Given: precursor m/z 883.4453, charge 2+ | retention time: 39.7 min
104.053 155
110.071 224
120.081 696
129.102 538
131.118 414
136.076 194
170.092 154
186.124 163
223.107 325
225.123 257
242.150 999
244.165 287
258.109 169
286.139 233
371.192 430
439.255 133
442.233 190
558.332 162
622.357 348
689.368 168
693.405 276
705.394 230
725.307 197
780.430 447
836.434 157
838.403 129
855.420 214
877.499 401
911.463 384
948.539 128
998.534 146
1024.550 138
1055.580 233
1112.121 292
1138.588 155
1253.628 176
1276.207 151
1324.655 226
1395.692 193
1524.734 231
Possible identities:
- LQEAADNLMSAGKTLFG	99%
Mods: none
Formula: C76H124N20O26S
Matched intensity: 57%
Backbone bonds with an ion: 10 of 16
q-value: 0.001
Taxon: Akkermansia muciniphila
Order not fixed by the main ion series: L1-Q2, S10-A11, G12-L15, F16-G17
Assigned peaks: 242.15 b2; 120.08 immonium F; 780.43 y8; 371.19 b3; 911.46 y9; 622.36 y6; 223.11 y2; 225.12 b2-NH3; 1524.73 y15; 1324.66 y13; 855.42 b8; 725.31 b7-NH3; 1395.69 y14; 442.23 b4; 1253.63 y12; 258.11 int QE; 186.12 int GK; 1138.59 y11; 104.05 immonium M; 1024.55 y10

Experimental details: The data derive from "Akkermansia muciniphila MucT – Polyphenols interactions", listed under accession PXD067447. The sample was sourced from Akkermansia muciniphila ATCC BAA-835. Recorded for this sample: strain: MucT (ATCC BAA-835); material: cells; medium: basal medium; treatment: vehicle control; time: 21 h. The peptides result from digestion with trypsin. MS instrument: Orbitrap Exploris 480 | fragmentation: HCD.